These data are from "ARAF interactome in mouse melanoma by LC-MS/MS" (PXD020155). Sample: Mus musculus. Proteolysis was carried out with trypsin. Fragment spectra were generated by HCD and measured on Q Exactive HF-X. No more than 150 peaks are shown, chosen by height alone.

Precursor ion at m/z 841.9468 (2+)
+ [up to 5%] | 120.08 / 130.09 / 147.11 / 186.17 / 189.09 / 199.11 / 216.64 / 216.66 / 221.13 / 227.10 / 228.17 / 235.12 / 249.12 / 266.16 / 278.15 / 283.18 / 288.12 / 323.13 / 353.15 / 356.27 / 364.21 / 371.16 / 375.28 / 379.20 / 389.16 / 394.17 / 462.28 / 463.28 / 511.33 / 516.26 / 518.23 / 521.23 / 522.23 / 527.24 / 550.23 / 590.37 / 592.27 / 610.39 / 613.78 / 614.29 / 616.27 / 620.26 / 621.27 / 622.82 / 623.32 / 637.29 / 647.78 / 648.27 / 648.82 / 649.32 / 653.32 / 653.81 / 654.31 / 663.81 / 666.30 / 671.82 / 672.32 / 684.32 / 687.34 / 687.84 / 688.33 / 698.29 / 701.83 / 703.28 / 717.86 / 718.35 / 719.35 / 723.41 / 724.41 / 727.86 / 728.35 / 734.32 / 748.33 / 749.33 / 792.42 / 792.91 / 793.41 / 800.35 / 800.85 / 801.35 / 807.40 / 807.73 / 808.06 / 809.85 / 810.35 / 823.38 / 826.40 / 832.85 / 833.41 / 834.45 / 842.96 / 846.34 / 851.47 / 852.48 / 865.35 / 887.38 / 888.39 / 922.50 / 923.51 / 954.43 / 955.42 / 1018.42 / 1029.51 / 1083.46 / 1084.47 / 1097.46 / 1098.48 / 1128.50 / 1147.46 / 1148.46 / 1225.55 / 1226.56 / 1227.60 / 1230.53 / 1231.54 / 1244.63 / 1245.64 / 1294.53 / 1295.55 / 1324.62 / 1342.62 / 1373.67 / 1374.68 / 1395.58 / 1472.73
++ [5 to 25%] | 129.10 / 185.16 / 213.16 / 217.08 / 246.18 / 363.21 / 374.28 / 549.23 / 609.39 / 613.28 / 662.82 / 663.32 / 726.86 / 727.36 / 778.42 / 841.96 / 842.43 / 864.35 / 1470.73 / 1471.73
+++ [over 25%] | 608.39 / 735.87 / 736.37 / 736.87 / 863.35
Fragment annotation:
y1-H2O+	129.10
y1-NH3+	130.09
y1+	147.11
a2+	185.16
a2+ isotope	186.17
int(PE-CO)	199.11
b2+	213.16
int(PE)	227.10
y2-H2O+	228.17
int(PH)	235.12
y2+	246.18
int(HK)	266.16
int(N[-17.0265]GPA)	323.13
y3-H2O+	356.27
int(PHK)	363.21
int(PHK) isotope	364.21
y3+	374.28
y3+ isotope	375.28
int(PHKV)	462.28
int(PHKV) isotope	463.28
y4+	511.33
int(PEN[-17.0265]GPA)	549.23
int(PEN[-17.0265]GPA) isotope	550.23
y5+	608.39
y5+ isotope	609.39
y5+ 2nd isotope	610.39
y12++	622.82
y12++ isotope	623.32
y13++	687.34
y13++ isotope	687.84
y6+	723.41
y6+ isotope	724.41
y14-H2O++	726.86
y14-H2O++ isotope	727.36
y14-H2O++ 2nd isotope	727.86
y14++	735.87
y14++ isotope	736.37
y14++ 2nd isotope	736.87
y15++	792.42
y15++ isotope	792.91
y15++ 2nd isotope	793.41
y7-NH3+	834.45
y7+	851.47
y7+ isotope	852.48
y8+	922.50
y8+ isotope	923.51
y12-NH3+	1227.60
y12+	1244.63
y12+ isotope	1245.64
y13+	1373.67
y13+ isotope	1374.68
y14+	1470.73
y14+ isotope	1471.73
y14+ 2nd isotope	1472.73
Interpretation: VIPEN[-17.0265]GPAAQDPHKVK, 0.70
Measured neutral mass: 1681.879 Da